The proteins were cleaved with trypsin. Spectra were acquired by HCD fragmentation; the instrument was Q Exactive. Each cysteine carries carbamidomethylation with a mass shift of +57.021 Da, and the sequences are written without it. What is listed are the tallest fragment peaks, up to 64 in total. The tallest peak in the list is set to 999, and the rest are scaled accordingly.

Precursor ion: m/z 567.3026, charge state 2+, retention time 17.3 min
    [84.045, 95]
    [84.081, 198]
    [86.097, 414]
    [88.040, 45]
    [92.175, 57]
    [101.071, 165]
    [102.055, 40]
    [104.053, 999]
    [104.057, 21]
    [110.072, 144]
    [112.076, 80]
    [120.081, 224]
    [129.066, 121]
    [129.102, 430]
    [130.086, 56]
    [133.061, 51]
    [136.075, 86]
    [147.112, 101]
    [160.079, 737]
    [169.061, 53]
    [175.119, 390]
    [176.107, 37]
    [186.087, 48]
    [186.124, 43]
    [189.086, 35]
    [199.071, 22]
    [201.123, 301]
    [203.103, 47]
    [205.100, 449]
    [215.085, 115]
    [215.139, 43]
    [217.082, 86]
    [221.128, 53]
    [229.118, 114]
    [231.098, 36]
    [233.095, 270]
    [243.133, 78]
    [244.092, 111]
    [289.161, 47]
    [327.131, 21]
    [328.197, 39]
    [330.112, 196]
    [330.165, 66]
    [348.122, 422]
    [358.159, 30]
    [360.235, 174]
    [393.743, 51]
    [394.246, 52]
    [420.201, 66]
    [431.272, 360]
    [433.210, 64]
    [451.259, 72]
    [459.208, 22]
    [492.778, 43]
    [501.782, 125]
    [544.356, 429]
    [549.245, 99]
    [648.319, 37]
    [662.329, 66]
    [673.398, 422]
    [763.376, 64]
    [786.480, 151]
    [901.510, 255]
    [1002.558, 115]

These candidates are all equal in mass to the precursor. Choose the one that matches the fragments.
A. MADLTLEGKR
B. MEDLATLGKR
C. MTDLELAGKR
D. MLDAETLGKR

Answer C: MTDLELAGKR. Compare the matched b and y ions: 4 for A, 4 for B, 13 for C and 4 for D.

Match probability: 0.99
Marked peaks: 84.05 E-H2O immonium, 84.08 K-NH3 immonium, 86.10 L/I immonium, 88.04 D immonium, 102.06 E immonium, 104.05 M immonium, 175.12 y1, 186.12 GK internal, 189.09 TD-CO internal, 199.07 TD-H2O internal, 201.12 DL-CO internal, 205.10 a2, 215.09 b2-H2O, 215.14 LE-CO internal, 217.08 TD internal, 229.12 DL internal, 233.10 b2, 243.13 LE internal, 328.20 y6-H2O^2, 330.11 b3-H2O, 330.17 TDL internal, 348.12 b3, 358.16 DLE internal, 360.24 y3, 393.74 y7^2, 394.25 y7^2 iso1, 431.27 y4, 451.26 y8^2, 459.21 TDLE internal, 492.78 y9-H2O^2, 501.78 y9^2, 544.36 y5, 673.40 y6, 786.48 y7, 901.51 y8, 1002.56 y9
Likely interfering peptide: GADQTLEMGGR/2 at m/z 567.76, with 129.07 b2, 244.09 b3, 289.16 y3, 420.20 y4, 549.25 y5, 662.33 y6, 763.38 y7